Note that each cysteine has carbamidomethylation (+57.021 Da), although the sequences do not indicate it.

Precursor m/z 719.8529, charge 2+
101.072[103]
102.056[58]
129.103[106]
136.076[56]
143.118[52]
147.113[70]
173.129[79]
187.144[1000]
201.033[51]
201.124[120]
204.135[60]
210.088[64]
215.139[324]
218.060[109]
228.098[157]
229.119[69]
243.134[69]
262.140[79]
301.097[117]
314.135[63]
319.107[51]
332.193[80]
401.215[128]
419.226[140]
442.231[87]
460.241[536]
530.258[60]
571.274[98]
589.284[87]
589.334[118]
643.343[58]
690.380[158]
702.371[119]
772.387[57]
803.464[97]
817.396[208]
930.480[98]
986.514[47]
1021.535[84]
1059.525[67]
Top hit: GCTVW(diox)LTGLSGAGK (0.90)
Formula: C61H99N17O21S
Calculated mass: 1437.6922 Da
Mass error: -0.7 ppm
Cleavages seen: 10 of 13
What each peak is: y(1) +K at 147.11; y(2) +G at 204.14; y(4) +GA at 332.19; y(5) +S at 419.23; y(7) +GL at 589.33; y(8) +T at 690.38; y(9) +L at 803.46; y(10) +W(diox) at 1021.54; b(2) +GC at 218.06; b(3) +T at 319.11; y(1)-H2O at 129.10; y(5)-H2O at 401.22; b(3)-H2O at 301.10

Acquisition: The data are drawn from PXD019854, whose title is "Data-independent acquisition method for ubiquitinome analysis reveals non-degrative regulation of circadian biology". The biological source of the sample is Homo sapiens. The sample: strain: U2OS; material: cells; treatment: MG132 (proteasome inhibitor); dose: 10 µM; time: 4 h; medium: DMEM with 10% fetal bovine serum; extract: diGly (K-ε-GG) antibody enrichment; fraction: pool P1. Digestion was done with trypsin. Fragmentation was carried out by HCD, with Q Exactive as the instrument.